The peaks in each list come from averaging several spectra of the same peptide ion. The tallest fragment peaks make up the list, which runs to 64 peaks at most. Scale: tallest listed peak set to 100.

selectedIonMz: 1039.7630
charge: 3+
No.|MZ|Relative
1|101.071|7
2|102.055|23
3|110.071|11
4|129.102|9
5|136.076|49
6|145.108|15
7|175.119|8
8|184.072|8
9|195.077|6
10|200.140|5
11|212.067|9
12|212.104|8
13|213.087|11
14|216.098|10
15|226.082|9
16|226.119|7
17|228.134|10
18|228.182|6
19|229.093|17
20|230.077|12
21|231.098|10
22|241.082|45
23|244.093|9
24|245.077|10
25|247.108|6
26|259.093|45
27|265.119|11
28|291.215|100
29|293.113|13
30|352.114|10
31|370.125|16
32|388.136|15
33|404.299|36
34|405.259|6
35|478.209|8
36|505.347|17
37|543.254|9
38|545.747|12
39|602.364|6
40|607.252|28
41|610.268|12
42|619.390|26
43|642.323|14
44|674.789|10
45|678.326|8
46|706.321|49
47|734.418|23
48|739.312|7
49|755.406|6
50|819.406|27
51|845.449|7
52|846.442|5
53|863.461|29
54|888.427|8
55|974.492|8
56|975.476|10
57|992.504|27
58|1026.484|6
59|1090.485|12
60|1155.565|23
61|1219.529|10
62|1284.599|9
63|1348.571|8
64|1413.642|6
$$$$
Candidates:
- [+144.1021]-EGM[+15.9949]EVLS[+79.9663]SDEEEEEEYEEDNTLK[+144.1021] | possible, 60%
- [+144.1021]-EGM[+15.9949]EVLSS[+79.9663]DEEEEEEYEEDNTLK[+144.1021] | possible, 40%
Too few site-determining ions to place the modification firmly.
Assigned peaks for the leading candidate:
291.215 → y1
404.299 → y2
505.347 → y3
619.390 → y4
734.418 → y5
863.461 → y6
992.504 → y7
1155.565 → y8
1284.599 → y9
1413.642 → y10
478.209 → b3
607.252 → b4
706.321 → b5
819.406 → b6
602.364 → y4-17
845.449 → y6-18
846.442 → y6-17
974.492 → y7-18
543.254 → b4-64
642.323 → b5-64
755.406 → b6-64
888.427 → b7-98
1090.485 → b9-98
1219.529 → b10-98
1348.571 → b11-98
678.326 → a5
216.098 → NT internal
230.077 → DN internal
231.098 → EE-28 internal
241.082 → EE-18 internal
245.077 → DE internal
259.093 → EE internal
265.119 → EY-28 internal
293.113 → EY internal
370.125 → EEE-18 internal
388.136 → EEE internal
102.055 → imm(E)
136.076 → imm(Y)
145.108 → tag ion

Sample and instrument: Species sampled: Plasmodium falciparum. The data were collected using HCD fragmentation.